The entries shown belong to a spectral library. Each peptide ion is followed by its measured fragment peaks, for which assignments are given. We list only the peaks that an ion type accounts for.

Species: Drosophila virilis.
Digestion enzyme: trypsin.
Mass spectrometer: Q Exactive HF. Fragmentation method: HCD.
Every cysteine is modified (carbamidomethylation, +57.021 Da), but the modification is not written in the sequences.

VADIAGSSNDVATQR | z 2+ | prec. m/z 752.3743
143.118  8.6 a2; 171.112  12.6 b2; 175.119  8.5 y1; 286.140  67.2 b3; 475.265  7.4 y4; 574.338  10.3 y5; 890.427  10.1 y8; 977.472  12.5 y9; 1034.486  100.0 y10; 1105.537  79.1 y11
Posterior probability: 0.99

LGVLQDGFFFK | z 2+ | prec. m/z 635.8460
120.081  42.4 imm F; 129.102  32.6 y1-H2O; 130.087  6.1 y1-NH3; 143.118  5.5 a2; 147.113  31.9 y1; 171.113  56.2 b2; 242.151  18.3 internal LQ; 242.186  7.2 a3; 270.181  88.8 b3; 294.181  47.2 y2
320.125  28.7 internal DGF; 352.164  6.9 internal GFF; 383.264  5.8 b4; 441.248  41.5 y3; 448.181  6.6 internal QDGF; 467.191  6.4 internal DGFF; 588.313  7.4 y4; 645.340  53.6 y5; 760.367  76.8 y6; 870.418  20.5 y7-H2O
871.403  70.0 y7-NH3; 888.425  55.0 y7; 984.485  5.7 y8-NH3; 1001.510  100.0 y8; 1157.598  46.1 y10
Posterior probability: 0.99